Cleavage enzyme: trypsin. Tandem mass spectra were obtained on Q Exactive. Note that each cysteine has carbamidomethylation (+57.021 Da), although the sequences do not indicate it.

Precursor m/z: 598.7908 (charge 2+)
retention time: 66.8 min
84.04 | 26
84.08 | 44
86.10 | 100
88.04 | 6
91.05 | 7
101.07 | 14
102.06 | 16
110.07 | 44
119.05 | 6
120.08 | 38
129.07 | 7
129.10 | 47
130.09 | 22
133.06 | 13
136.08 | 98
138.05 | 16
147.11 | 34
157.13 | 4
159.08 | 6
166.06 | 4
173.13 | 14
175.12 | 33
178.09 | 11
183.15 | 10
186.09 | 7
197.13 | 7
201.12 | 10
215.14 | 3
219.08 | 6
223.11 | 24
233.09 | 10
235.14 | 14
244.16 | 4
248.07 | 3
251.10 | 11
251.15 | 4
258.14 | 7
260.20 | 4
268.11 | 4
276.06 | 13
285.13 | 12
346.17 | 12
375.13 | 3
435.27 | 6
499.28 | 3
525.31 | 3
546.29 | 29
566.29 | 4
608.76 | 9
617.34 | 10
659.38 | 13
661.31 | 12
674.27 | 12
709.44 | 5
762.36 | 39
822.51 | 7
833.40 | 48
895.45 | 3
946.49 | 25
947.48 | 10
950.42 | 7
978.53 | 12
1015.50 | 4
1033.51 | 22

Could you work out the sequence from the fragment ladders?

Converting the precursor at m/z 598.7908 (2+) to neutral mass gives 1195.567 Da.

We read the y series from the C-terminus, starting from water plus a proton (19.018):
y1 175.12: +156.10 = R
y 546.29: +371.17 = a gap, left open
y 661.31: +115.02 = D
y 762.36: +101.05 = T
y 833.40: +71.04 = A
y 946.49: +113.09 = L/I
y 1033.51: +87.02 = S
Remaining mass between the last y ion and MH+: 163.06 = Y

Reading, N- to C-terminus: YSLATD(371.17 Da)R (unresolved stretches are given as masses). Any L could be I.

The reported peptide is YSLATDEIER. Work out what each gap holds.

371.17 Da is EIE, whose residues add up to 371.169.
Peptide mass: 1195.572 Da (calculated).

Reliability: very strong
Ions assigned: 175.12 -> y1; 546.29 -> y4; 661.31 -> y5; 762.36 -> y6; 833.40 -> y7; 946.49 -> y8; 1033.51 -> y9; 251.10 -> b2; 1015.50 -> y9-H2O; 233.09 -> b2-H2O; 346.17 -> b3-H2O; 223.11 -> a2; 173.13 -> int(SL-CO); 201.12 -> int(SL); 84.04 -> immonium E-H2O; 86.10 -> immonium L/I; 88.04 -> immonium D; 102.06 -> immonium E; 136.08 -> immonium Y